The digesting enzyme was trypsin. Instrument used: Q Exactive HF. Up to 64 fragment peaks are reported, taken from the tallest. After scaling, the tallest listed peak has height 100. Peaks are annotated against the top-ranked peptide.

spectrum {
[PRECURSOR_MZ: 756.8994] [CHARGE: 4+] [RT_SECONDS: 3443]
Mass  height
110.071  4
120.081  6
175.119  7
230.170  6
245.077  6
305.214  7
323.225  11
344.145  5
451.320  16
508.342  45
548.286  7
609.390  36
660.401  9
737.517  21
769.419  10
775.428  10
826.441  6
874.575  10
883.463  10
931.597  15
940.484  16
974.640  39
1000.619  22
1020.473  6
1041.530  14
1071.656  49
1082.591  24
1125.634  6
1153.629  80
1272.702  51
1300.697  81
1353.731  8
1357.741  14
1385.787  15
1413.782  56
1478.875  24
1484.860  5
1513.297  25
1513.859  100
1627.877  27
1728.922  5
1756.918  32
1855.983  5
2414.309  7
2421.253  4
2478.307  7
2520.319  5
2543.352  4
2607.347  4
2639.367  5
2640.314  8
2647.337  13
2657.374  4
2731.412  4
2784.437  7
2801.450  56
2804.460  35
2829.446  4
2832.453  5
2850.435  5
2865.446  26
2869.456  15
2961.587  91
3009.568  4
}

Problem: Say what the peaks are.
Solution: 451.32 = y(1) +K[+304.2071], 508.34 = y(2) +G, 609.39 = y(3) +T, 769.42 = y(4) +C[+57.0215], 826.44 = y(5) +G, 883.46 = y(6) +G, 940.48 = y(7) +G, 1041.53 = y(8) +T, 737.52 = b(1) +[+304.2071]-K[+304.2071], 874.58 = b(2) +H, 931.60 = b(3) +G, 1082.59 = b(4) +C[+47.9847], 1153.63 = b(5) +A, 1300.70 = b(6) +F, 1413.78 = b(7) +L, 1627.88 = b(9) +VD, 1756.92 = b(10) +E, 1855.98 = b(11) +V, 1125.63 = a(5), 1272.70 = a(6), 1385.79 = a(7), 1728.92 = a(10), 245.08 = int. DE, 344.15 = int. VDE, 110.07 = imm H, 120.08 = imm F, 305.21 = intact tag

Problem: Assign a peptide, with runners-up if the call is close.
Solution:
- [+304.2071]-K[+304.2071]HGC[+47.9847]AFLVDEVQTGGGC[+57.0215]TGK[+304.2071], probability 90%

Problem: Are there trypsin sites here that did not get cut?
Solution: 1 in total, after K1.

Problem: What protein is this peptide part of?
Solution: 4-aminobutyrate aminotransferase, mitochondrial (Abat, P50554), residues 318 to 337.

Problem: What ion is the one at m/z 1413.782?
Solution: The ion b(7) accounts for m/z 1413.782: the first 7 residues (KHGCAFL), charge 1+.

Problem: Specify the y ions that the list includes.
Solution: y1, y2, y3, y4, y5, y6, y7 and y8.